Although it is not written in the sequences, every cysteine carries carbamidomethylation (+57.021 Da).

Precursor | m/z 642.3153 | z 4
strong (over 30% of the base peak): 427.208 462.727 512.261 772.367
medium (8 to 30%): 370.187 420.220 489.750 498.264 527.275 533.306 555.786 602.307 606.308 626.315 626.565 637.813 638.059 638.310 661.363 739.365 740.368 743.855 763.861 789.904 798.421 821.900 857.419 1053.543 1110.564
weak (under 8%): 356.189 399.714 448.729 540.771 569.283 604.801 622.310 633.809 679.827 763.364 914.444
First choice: RNISMHNAVGGAM(+15.99)TGPGTHQLSSAR
P(correct): 99%
Alternatives: none
Molecular formula: C103H172N38O35S2
Monoisotopic mass: 2565.2289 Da
Share of listed intensity explained: 92%
Bonds covered: 15 of 24
Taxon: Homo sapiens
Precursor neutral mass: 2565.232 Da
Order taken from the database: R1-M5, P16-T18, S22-R25
Fragment matches: 370.187 b6++, 399.714 y7++, 420.220 y4, 427.208 b7++, 462.727 b8++, 512.261 b9++, 527.275 y10++, 533.306 y5, 540.771 b10++, 555.786 y11++, 569.283 b11++, 602.307 b5, 604.801 b12++, 606.308 y12++, 626.315 p-CH4SO++++, 626.565 p-CH4SO++++ M+1, 637.813 p-H2O++++, 638.059 p-NH3++++, 638.310 p-NH3++++ M+1, 661.363 y6, 679.827 y13++, 739.365 b6, 740.368 y16-CH4SO++, 743.855 y15++, 763.364 y16-H2O++, 763.861 y16-NH3++, 772.367 y16++, 789.904 y17-CH4SO++, 798.421 y7, 821.900 y17++, 857.419 y18++, 914.444 y19++, 1053.543 y10, 1110.564 y11

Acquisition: Taxon: Homo sapiens. Recorded for this sample: strain: U2OS; extract: His10-SUMO-2 conjugate purification (denaturing). Proteolysis was carried out with trypsin. Precursors were fragmented using HCD.